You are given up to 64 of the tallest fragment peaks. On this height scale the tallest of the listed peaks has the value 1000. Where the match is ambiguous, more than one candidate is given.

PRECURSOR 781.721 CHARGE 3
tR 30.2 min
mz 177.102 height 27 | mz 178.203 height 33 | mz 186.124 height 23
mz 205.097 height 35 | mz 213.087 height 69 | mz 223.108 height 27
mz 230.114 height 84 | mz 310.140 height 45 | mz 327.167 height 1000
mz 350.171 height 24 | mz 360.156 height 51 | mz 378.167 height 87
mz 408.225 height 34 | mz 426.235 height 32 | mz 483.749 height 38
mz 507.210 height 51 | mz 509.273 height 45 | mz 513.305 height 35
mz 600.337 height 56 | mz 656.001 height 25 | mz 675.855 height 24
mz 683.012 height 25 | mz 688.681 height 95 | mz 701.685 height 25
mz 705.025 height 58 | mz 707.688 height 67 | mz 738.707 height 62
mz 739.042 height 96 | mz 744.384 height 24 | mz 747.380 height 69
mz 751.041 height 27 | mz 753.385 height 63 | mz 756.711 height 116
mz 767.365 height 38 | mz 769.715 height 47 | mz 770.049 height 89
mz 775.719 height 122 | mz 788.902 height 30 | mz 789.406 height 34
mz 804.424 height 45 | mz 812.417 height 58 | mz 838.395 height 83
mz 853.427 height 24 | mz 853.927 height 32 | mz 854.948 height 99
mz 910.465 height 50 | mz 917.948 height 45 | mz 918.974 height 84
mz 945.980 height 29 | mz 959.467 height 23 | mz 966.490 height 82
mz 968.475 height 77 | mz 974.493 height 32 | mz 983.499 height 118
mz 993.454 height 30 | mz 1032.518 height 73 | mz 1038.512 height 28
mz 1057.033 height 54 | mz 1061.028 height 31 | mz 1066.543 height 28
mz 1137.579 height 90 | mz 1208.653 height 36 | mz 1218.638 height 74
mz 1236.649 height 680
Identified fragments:
223.108: y2+
408.225: y4+
509.273: y5+
767.365: y7+
838.395: y8+
966.490: y9+
483.749: y9++
675.855: y13++
804.424: y15++
854.948: y16++
918.974: y17++
983.499: y18++
656.001: y18+++
1057.033: y19++
705.025: y19+++
738.707: y20+++
378.167: b3+
507.210: b4+
993.454: b8+
753.385: b13++
788.902: b14++
853.427: b15++
917.948: b16++
968.475: b17++
1032.518: b18++
1061.028: b19++
205.097: y2-H2O+
910.465: y17-NH3++
974.493: y18-H2O++
213.087: b2-H2O+
360.156: b3-H2O+
744.384: b13-H2O++
959.467: b17-H2O++
350.171: a3+
775.719: p-H2O+++
739.042: y20+++ isotope
789.406: b14++ isotope
853.927: b15++ isotope
Call: [+42.0106]-STFEQTKEQAGKKAEETKGFG
Estimated probability: 99%
Mods: acetylation on the N-terminus | Molecular formula: C101H159N27O37 | Calculated monoisotopic mass: 2342.1390 Da | Matched intensity: 41% | Taxon: Physcomitrium patens | Observed mass: 2342.141 Da
Further peaks fit a co-eluting peptide: VADKVSPDPEVVPPN (2+, m/z 781.91): y2+ 230.114, y3+ 327.167, y4+ 426.235, b5+ 513.305, b6+ 600.337, b8+ 812.417, b10+ 1038.512, b11+ 1137.579, b12+ 1236.649

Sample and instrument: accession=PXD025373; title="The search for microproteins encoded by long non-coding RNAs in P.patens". The sample derives from Physcomitrium patens. Sample details: material: gametophore; extract: endogenous peptides. Sample preparation did not include digestion with a protease. Instrument = Q Exactive HF; fragmentation = HCD.